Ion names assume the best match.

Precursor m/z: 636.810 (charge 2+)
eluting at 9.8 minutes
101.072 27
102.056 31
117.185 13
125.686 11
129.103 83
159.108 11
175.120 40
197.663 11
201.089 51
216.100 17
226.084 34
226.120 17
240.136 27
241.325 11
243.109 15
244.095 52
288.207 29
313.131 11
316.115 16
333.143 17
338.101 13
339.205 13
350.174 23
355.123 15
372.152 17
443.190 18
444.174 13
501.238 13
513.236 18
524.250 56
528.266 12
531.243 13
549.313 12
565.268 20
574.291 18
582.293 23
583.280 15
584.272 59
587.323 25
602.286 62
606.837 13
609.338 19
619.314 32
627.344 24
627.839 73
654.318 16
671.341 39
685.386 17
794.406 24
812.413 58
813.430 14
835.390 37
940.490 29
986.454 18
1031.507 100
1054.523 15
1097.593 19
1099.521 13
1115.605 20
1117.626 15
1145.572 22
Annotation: 333.143 (y_3+ +NEA), 574.291 (y_5+ +IQ), 671.341 (y_6+ +P), 531.243 (b_5+), 602.286 (b_6+ +A), 350.174 (b_7++ +P), 812.413 (b_8+ +I), 940.490 (b_9+ +Q), 1054.523 (b_10+ +N), 201.089 (y_2-H2O+), 316.115 (y_3-NH3+), 443.190 (y_4-H2O+), 444.174 (y_4-NH3+), 654.318 (y_6-NH3+), 240.136 (b_2-H2O+), 513.236 (b_5-H2O+), 584.272 (b_6-H2O+), 794.406 (b_8-H2O+), 583.280 (b_11-H2O++), 102.056 (a_1+), 339.205 (int(PIQ)), 372.152 (int(QNE)), 582.293 (int(PIQNE)), 101.072 (imm(Q))
Peptide call: EKGTDAPIQNEA
How sure: 0.99
Modified residues: none; Formula: C52H85N15O22; Calculated monoisotopic mass: 1271.5994 Da; Matched intensity: 40%; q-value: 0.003; Neutral mass: 1271.605 Da; Peptide ends: one end was not made by the enzyme; Order not fixed by the main ion series: E1-D5, E11-A12

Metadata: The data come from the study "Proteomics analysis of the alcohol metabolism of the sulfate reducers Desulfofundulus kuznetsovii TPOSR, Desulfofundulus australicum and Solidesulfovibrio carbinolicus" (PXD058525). Experimental condition: material: cells; genotype: wild type; treatment: electron donor: ethanol; dose: 20 mM; medium: sulfate basal medium with cobalt and vitamin B12; time: mid-exponential phase. Enzymatic digestion was performed using trypsin. MS/MS on Orbitrap Exploris 480, fragmentation by HCD.